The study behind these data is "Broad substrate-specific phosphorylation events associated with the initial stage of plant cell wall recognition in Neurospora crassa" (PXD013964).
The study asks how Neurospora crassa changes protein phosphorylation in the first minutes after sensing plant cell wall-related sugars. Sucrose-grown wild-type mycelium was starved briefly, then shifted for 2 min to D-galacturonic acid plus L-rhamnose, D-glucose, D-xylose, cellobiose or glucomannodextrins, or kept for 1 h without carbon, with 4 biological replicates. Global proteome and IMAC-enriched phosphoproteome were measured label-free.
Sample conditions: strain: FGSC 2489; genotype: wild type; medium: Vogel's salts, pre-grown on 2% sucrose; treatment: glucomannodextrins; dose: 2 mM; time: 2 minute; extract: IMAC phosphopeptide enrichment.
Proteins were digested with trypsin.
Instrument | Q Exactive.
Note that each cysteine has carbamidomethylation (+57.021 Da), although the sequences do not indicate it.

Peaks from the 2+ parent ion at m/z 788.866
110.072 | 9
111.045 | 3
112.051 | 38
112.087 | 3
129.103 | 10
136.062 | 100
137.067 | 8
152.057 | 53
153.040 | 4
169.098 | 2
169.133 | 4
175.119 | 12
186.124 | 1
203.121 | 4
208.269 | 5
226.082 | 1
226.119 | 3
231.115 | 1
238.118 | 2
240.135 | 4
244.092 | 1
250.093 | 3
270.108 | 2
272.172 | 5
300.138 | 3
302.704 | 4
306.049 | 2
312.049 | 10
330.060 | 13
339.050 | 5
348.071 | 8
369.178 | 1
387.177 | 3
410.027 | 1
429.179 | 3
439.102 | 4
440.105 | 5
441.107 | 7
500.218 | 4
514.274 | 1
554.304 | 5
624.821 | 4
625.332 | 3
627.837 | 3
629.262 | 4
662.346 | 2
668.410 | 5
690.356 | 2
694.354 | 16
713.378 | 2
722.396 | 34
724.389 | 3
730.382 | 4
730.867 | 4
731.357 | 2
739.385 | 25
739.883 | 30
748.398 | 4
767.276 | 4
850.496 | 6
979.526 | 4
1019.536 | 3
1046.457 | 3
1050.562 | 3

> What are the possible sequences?
MVS[+79.9663]EAEKPAPANPR, 0.99

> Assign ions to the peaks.
Imm-R-NH3 112.087
y1 175.119
a2 203.121
b2 231.115
internal APA 240.135
y2 272.172
b3-H3PO4 300.138
b4-H3PO4 429.179
b5-H3PO4 500.218
y5 554.304
y12-H3PO4++ 624.821
y6 625.332
b6-H3PO4 629.262
y7 722.396
prec-H3PO4++ 739.883
y8 850.496
y9 979.526
y10 1050.562

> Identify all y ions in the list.
y1, y2, y5, y6, y7, y8, y9 and y10.

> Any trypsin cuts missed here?
None present.

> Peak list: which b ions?
b2.